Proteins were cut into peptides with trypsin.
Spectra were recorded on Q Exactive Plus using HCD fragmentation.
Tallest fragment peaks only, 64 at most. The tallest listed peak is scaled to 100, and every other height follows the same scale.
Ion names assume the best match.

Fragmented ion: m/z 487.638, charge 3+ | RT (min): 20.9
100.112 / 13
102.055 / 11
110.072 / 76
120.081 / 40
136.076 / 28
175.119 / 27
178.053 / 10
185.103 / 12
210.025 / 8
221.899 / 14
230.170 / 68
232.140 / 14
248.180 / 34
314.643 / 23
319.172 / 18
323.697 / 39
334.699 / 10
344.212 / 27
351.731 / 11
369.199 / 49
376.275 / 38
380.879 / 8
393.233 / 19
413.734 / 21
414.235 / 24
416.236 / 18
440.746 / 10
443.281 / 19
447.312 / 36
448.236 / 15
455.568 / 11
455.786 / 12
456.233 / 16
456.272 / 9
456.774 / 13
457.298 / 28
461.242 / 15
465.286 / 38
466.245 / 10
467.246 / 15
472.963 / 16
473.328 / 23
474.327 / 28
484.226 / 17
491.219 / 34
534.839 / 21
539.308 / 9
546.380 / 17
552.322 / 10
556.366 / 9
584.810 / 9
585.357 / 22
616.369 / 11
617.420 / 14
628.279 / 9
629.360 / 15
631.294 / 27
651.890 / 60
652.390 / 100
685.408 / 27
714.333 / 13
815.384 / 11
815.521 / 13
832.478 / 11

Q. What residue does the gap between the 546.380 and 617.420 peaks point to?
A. It works out to 71.040, which fits alanine (A) (residue mass 71.037).

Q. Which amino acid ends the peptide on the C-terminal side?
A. K, lysine.

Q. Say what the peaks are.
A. y1 +K[TMT6plex] 376.275; y2 +A 447.312; y3 +V 546.380; y4 +A 617.420; y6 +PT 815.521; y8++ +PR 534.839; b1 +[TMT6plex]-Y 393.233; b3++ +PR 323.697; b3-NH3 629.360; b5-NH3++ 414.235; immonium Y 136.076; whole tag 230.170

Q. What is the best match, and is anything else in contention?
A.
#1 [TMT6plex]-YPRPTAVAK[TMT6plex]: 99%
Looks chimeric with: [TMT6plex]-NLQTM[Oxidation]FDHGR [z=3] - y1 175.119; y2 232.140; y3 369.199; b2 457.298; y4 484.226; b3 585.357; y5 631.294